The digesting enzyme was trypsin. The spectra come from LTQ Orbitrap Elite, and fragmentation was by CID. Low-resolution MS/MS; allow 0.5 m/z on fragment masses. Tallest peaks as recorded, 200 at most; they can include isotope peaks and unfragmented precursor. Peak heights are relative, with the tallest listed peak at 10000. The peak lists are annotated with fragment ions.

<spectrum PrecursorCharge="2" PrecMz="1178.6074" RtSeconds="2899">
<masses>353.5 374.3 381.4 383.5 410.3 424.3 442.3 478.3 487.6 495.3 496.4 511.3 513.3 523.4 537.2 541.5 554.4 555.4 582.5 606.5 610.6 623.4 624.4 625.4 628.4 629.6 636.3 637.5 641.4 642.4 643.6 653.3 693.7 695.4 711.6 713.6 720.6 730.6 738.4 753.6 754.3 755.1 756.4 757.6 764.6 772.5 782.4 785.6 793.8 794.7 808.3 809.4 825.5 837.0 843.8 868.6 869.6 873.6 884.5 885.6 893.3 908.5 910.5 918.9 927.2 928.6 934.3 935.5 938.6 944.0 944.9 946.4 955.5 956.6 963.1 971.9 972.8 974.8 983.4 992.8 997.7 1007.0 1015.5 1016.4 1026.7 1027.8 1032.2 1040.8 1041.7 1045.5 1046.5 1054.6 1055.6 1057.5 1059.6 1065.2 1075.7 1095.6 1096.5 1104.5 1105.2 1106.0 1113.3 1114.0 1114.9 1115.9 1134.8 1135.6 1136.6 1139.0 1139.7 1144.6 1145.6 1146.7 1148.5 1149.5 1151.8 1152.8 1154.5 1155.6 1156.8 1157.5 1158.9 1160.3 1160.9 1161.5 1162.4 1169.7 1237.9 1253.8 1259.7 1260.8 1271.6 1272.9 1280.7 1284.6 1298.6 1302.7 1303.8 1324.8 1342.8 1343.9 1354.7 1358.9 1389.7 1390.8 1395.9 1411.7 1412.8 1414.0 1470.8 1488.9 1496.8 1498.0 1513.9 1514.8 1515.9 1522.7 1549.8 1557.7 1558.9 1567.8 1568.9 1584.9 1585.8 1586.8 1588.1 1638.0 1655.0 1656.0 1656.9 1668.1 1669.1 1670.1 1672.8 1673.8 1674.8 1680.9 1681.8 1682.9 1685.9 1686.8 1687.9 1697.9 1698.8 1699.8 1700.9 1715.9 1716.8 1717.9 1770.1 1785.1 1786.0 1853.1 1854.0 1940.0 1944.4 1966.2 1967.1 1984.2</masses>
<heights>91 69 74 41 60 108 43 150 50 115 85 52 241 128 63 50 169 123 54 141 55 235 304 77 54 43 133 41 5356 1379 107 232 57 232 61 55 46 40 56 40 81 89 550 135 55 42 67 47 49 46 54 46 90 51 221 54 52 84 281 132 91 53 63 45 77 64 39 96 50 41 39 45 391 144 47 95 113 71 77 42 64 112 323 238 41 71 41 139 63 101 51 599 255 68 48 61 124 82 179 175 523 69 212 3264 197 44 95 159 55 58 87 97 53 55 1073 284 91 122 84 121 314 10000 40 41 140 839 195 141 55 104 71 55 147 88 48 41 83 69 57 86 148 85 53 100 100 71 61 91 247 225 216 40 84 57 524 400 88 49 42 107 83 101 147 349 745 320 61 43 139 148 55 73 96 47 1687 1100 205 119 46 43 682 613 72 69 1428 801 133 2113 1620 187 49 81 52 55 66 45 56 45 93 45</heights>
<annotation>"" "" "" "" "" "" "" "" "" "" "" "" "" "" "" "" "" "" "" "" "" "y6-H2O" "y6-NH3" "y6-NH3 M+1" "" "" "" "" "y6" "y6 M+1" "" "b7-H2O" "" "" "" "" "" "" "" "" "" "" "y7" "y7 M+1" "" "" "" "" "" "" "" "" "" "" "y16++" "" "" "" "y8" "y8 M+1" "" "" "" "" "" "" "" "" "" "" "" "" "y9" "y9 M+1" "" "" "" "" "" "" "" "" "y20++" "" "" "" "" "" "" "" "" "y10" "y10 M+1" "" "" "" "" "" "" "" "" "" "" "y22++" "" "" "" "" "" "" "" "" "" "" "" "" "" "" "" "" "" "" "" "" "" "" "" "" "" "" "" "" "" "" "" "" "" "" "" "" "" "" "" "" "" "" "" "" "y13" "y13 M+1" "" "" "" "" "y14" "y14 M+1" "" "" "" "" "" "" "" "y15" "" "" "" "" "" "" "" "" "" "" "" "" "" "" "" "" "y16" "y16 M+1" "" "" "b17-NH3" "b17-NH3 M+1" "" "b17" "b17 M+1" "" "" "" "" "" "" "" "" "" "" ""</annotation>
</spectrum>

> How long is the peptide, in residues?
Residues: 23.

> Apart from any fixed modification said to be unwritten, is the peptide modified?
Yes, specifically carbamylation on the N-terminus.

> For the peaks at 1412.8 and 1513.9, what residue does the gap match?
The residue mass of threonine (T) is 101.0, which matches the gap of 101.1.

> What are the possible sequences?
(+43.01)-SPVSGTVTATNEDVAKDPGLINK 0.85